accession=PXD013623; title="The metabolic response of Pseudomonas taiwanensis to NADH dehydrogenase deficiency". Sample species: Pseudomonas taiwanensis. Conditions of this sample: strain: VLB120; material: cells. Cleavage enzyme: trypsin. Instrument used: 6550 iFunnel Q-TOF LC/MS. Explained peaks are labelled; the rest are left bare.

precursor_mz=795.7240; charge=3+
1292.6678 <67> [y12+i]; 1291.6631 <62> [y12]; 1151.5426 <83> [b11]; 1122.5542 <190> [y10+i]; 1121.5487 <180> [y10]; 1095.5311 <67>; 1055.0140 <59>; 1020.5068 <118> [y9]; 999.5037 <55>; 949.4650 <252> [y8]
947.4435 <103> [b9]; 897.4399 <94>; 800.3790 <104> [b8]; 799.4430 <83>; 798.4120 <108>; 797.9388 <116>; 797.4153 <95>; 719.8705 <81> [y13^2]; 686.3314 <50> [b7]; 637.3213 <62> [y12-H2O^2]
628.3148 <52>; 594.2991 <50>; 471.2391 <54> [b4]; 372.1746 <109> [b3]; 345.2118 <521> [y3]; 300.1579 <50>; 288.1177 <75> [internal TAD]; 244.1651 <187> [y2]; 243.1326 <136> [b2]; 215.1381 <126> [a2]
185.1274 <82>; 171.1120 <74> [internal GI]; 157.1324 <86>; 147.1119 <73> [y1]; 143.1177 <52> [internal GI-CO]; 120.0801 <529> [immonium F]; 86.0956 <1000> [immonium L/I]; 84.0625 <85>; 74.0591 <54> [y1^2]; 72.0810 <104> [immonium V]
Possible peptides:
#1 IEEVGSANFFGITADNEFVTPK (prob. 0.99)
Share of listed intensity explained: 80% | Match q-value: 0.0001 | Organism: Pseudomonas taiwanensis